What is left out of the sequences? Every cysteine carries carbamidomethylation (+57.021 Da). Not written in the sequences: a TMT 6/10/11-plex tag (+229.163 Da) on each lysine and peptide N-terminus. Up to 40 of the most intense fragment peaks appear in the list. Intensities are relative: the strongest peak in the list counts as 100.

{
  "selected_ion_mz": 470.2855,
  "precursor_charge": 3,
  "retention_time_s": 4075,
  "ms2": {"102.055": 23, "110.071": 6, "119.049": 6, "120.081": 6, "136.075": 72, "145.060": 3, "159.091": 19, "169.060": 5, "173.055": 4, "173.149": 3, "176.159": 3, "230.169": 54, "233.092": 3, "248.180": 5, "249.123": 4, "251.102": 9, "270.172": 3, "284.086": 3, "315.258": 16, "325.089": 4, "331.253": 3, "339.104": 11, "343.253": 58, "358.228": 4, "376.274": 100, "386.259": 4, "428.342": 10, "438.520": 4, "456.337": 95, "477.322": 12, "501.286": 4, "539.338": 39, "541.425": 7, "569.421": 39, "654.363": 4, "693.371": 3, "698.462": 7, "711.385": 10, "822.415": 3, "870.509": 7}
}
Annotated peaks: y1 +K (376.274), y2 +Y (539.338), y2++ (270.172), y3 +D (654.363), y4 +G (711.385), b1 +L (343.253), b2 +L (456.337), b3 +I (569.421), b4 +E (698.462), b6 +GD (870.509), y4-H2O (693.371), y5-H2O (822.415), a1 (315.258), a2 (428.342), a3 (541.425), internal-GD-CO (145.060), internal-GD (173.055), Imm-E (102.055), Imm-Y (136.075), cleaved tag (230.169)
Candidates:
1. LLIEGDYK 99%
PTMs: only the fixed ones | Theoretical neutral mass: 1407.8379 Da | Precursor mass error: -2.3 ppm | Share of listed intensity explained: 82%

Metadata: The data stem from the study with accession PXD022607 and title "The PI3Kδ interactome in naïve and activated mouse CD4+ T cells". This one is from Mus musculus. Conditions of this sample: material: CD4+ T cell blasts; extract: streptavidin affinity purification; mixed: p110δ-AviTag vs control pull-down, unstimulated vs TCR-stimulated. The proteins were cleaved with trypsin. Spectra were recorded on Q Exactive Plus using HCD fragmentation.